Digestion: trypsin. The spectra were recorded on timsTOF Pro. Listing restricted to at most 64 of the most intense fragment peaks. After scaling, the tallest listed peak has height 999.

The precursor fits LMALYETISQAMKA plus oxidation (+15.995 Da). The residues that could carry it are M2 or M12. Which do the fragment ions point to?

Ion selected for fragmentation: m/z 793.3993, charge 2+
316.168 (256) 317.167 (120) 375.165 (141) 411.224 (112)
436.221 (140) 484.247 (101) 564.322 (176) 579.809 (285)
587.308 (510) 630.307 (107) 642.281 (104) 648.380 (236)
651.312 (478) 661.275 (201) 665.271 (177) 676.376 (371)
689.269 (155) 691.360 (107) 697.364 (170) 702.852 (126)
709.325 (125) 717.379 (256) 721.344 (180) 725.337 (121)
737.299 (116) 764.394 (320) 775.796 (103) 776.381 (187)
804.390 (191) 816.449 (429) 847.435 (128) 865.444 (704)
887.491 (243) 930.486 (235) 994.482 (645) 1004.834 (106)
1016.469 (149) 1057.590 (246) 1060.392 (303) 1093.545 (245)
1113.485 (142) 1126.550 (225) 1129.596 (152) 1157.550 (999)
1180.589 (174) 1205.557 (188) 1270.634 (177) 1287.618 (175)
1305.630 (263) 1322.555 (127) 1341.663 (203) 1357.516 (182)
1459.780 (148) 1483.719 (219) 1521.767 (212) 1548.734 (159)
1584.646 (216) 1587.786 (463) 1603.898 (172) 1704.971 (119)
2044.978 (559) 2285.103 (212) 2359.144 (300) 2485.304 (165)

The modification is assigned to M12: LMALYETISQAM(ox)KA. Ion evidence (y8 at 865.444, y9 at 994.482 and y10 at 1157.550) fits M12, not M2.

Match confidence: high, 99%
Annotated peaks: y4 = 436.221, y6 = 651.312, y7 = 764.394, y8 = 865.444, y9 = 994.482, y10 = 1157.550, y11 = 1270.634, y12 = 1341.663, b3 = 316.168, y8-18 = 847.435, y9-64 = 930.486, y10-64 = 1093.545, b7-18 = 804.390